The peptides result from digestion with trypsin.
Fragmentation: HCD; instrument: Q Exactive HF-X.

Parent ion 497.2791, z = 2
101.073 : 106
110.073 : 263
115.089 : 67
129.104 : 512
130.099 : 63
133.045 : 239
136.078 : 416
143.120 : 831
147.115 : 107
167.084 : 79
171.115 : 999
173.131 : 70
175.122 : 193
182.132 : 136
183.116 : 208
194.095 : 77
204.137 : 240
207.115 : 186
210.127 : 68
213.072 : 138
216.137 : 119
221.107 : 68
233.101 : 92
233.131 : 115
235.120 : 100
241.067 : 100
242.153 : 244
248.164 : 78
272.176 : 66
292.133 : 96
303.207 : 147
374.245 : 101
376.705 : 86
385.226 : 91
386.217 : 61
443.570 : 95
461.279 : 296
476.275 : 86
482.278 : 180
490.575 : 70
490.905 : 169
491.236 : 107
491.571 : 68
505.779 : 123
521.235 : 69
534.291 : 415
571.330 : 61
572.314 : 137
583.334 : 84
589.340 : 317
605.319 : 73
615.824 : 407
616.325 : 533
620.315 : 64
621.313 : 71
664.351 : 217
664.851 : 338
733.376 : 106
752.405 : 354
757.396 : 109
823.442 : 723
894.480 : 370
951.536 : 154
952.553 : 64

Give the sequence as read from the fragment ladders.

A neutral mass of 992.544 Da follows from the precursor at m/z 497.2791 with charge 2+.

In the y series, reading runs from the C-terminus and begins at water plus a proton (19.018):
y1 147.115: +128.097 = K
y2 204.137: +57.022 = G
y3 303.207: +99.070 = V
y4 374.245: +71.038 = A
y5 461.279: +87.034 = S
y6 589.340: +128.061 = Q
y7 752.405: +163.065 = Y
y8 823.442: +71.037 = A
y9 894.480: +71.038 = A
From the end of the y ladder to the whole peptide (MH+): 99.07 = V

The b ladder begins at 1.007 (a proton) and is read from the N-terminus:
b2 171.115: +170.108 = a gap that fits A + V, or G + L/I (order open)
b3 242.153: +71.038 = A
b(n) 620.315: +378.162 = a stretch that the mass alone does not identify

The matching sequence is VAAYQSAVGK, which has a calculated mass of 992.529 Da.

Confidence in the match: 99%
Fragment matches: y_1 147.115 | y_2 204.137 | y_3 303.207 | y_4 374.245 | y_5 461.279 | y_6 589.340 | y_7 752.405 | y_7^2 376.705 | y_8 823.442 | y_9 894.480 | b_2 171.115 | b_3 242.153 | b_6 620.315 | y_1-H2O 129.104 | y_6-H2O 571.330 | y_6-NH3 572.314 | a_2 143.120 | YQ internal 292.133 | immonium Q 101.073 | immonium Y 136.078